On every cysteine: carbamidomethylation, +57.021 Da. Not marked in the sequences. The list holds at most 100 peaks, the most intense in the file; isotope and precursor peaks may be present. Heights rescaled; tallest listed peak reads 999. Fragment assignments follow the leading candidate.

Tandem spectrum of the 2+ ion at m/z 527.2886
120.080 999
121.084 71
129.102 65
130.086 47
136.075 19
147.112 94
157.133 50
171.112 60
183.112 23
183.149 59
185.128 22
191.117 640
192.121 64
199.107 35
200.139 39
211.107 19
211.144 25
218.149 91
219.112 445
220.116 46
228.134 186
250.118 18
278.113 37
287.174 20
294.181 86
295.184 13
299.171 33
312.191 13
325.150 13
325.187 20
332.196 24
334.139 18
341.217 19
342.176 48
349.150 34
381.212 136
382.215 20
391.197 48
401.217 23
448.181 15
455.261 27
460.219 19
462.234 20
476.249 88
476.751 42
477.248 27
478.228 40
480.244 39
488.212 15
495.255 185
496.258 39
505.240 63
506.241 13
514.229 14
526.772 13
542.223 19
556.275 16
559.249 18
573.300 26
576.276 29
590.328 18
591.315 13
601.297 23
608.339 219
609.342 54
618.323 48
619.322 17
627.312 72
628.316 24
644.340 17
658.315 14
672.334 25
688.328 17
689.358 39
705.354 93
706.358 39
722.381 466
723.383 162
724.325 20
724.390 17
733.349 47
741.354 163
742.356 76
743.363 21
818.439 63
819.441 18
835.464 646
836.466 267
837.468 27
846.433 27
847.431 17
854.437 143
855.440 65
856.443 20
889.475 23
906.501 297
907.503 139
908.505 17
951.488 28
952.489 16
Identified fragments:
y1	147.11
y2	218.15
y3	381.21
y4	495.26
y5	608.34
y6	722.38
y7	835.46
y8	906.50
b2	219.11
b3	332.20
y1-H2O	129.10
y1-NH3	130.09
y2-H2O	200.14
y4-H2O	477.25
y4-NH3	478.23
y5-NH3	591.32
y6-NH3	705.35
y7-NH3	818.44
y8-NH3	889.48
a2	191.12
AL-CO internal	157.13
AL internal	185.13
LN internal	228.13
NY-CO internal	250.12
NY internal	278.11
ALN internal	299.17
LNL internal	341.22
NLN internal	342.18
NYA internal	349.15
LNY internal	391.20
LNLN internal	455.26
LNYA internal	462.23
NLNY internal	505.24
immonium F	120.08
immonium Y	136.08
immonium F iso1	121.08
a2 iso1	192.12
b2 iso1	220.12
y3 iso1	382.22
y4 iso1	496.26
NLNY internal iso1	506.24
y5 iso1	609.34
y6-NH3 iso1	706.36
y6 iso1	723.38
y6 iso2	724.39
y7-NH3 iso1	819.44
y7 iso1	836.47
y7 iso2	837.47
y8 iso1	907.50
y8 iso2	908.51
First choice: FALNLNYAK (confidence 99%)
Modifications: none
Molecular formula: C50H76N12O13
Error: -2.7 ppm
Bonds covered: 8 of 8
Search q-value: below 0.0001
Organism: Flavobacterium johnsoniae
Neutral mass: 1052.563 Da
Likely co-fragmented peptide: TPLNFGEFK, 2+, precursor 526.77. Ions: b2 199.11, y2 294.18, b3 312.19, y4 480.24, b5 573.30, y5 627.31, y6 741.35, y7 854.44, y8 951.49

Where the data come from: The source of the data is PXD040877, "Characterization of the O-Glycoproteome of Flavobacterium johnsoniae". Organism of origin: Flavobacterium johnsoniae UW101. Proteolysis was carried out with trypsin. Instrument: Orbitrap Fusion Lumos.